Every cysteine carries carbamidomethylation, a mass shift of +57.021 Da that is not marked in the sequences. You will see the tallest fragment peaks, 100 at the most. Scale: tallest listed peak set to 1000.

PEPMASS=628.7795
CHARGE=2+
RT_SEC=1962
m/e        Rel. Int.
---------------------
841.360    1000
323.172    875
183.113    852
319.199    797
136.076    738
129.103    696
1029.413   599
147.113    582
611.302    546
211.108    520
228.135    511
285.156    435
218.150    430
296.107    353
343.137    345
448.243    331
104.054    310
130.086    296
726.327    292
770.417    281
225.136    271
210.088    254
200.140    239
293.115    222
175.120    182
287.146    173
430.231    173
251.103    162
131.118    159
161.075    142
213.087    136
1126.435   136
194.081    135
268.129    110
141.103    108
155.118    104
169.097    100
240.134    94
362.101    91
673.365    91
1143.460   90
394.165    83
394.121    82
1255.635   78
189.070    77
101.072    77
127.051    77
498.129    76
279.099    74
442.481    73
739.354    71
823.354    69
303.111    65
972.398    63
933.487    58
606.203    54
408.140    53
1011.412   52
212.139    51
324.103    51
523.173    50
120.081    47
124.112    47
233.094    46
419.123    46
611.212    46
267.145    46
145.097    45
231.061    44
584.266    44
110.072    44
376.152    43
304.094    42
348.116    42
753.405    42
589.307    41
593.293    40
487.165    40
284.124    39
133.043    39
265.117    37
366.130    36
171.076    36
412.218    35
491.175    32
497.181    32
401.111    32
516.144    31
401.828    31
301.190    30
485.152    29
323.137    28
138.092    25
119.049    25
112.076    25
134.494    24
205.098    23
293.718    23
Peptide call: LNGMDDYETAK
Confidence: 99%
Mods: none | Calculated monoisotopic mass: 1255.5391 Da | Explained intensity: 61% | Backbone bonds with an ion: 10 of 10 | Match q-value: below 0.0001 | Protein match: thymidine phosphorylase (FUT82_12420, A0AAE6IV10) | Residues: 47-57 | Measured neutral mass: 1255.544 Da
Fragment matches:
841.36	y7+
319.20	y3+
136.08	immonium Y
129.10	y1-H2O+
1029.41	y9+
147.11	y1+
611.30	y5+
211.11	b2-NH3+
228.14	b2+
285.16	b3+
218.15	y2+
448.24	y4+
104.05	immonium M
130.09	y1-NH3+
726.33	y6+
200.14	a2+
293.12	int(YE)
430.23	y4-H2O+
251.10	int(DY-CO)
161.08	int(GM-CO)
1126.44	y10-NH3+
268.13	b3-NH3+
362.10	int(MDD)
1143.46	y10+
189.07	int(GM)
279.10	int(DY)
823.35	y7-H2O+
303.11	int(NGM)
972.40	y8+
408.14	int(DYE)
1011.41	y9-H2O+
419.12	int(GMDD)
267.15	b3-H2O+
231.06	int(DD)
304.09	int(GMD)
593.29	y5-H2O+
265.12	int(YE-CO)
301.19	y3-H2O+

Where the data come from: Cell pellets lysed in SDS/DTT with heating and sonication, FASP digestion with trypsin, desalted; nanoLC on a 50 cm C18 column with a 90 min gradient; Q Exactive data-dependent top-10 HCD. Sample details: material: cell pellet. Cleavage enzyme: trypsin. The instrument used was Q Exactive.